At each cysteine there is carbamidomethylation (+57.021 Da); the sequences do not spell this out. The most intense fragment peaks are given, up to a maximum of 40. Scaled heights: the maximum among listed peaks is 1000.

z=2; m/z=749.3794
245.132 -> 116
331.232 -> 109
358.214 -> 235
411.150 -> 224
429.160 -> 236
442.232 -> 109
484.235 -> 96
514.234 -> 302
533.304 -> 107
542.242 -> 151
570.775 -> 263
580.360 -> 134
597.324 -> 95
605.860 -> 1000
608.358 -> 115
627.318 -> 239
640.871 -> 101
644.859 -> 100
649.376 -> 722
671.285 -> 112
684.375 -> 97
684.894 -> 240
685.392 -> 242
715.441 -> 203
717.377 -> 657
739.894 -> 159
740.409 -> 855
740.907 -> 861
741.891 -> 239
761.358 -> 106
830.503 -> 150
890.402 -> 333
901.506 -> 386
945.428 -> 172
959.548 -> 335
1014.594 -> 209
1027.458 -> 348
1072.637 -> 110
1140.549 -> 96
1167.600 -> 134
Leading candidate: MLILHENDLM[Oxidation]PR, 90%
Formula: C64H108N18O19S2
Mass error: -2.5 ppm
Order taken from the database: M1-L2, N7-R12
Assigned peaks: 245.13 [b(2)]; 358.21 [b(3)]; 514.23 [y(8)++]; 570.78 [y(9)++]; 580.36 [a(5)]; 608.36 [b(5)]; 627.32 [y(10)++]; 717.38 [p-CH4SO++]; 761.36 [y(6)]; 890.40 [y(7)]; 1027.46 [y(8)]; 1140.55 [y(9)]

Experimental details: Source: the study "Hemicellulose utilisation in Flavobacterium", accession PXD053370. The sample was prepared from Flavobacterium sp. F52. Sample details: material: whole cells; medium: minimal A medium with glucose. Digestion: trypsin. The peptides were measured on Orbitrap Fusion.